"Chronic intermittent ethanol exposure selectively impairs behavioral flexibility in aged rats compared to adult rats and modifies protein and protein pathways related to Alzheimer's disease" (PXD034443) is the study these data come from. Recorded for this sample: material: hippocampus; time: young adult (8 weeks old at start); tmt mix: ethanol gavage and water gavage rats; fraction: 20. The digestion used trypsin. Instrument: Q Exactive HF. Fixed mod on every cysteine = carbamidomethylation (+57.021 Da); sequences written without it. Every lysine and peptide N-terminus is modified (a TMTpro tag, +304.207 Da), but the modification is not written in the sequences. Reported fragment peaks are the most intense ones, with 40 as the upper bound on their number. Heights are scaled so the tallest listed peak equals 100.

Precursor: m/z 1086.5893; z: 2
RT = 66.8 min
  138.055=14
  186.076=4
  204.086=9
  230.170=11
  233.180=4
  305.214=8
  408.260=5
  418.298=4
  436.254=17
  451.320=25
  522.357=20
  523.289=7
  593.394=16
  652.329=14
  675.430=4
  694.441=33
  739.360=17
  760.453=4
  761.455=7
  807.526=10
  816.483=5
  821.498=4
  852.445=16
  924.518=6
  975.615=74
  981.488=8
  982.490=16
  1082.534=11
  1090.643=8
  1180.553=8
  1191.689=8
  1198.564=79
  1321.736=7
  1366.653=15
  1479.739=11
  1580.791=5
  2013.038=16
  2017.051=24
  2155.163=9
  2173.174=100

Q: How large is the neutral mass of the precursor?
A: By the relation M = (m/z − 1.00728) × 2, M is 2171.164 Da.

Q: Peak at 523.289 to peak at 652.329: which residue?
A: Measured gap 129.040 versus residue mass 129.043: a match to glutamate (E).

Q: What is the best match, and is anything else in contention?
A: MSESLETDPAITAAK
Reliability: high

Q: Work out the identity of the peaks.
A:
tag ion 305.21
a_1 408.26
b_1 436.25
y_1 451.32
y_2 522.36
b_2 523.29
y_3 593.39
b_3 652.33
y_4 694.44
b_4 739.36
y_5 807.53
b_5 852.45
y_7 975.62
b_6 981.49
b_7 1082.53
y_8 1090.64
y_9 1191.69

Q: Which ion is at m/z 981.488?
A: Identity of m/z 981.488: b_6 - the first 6 residues (MSESLE), charge 1+.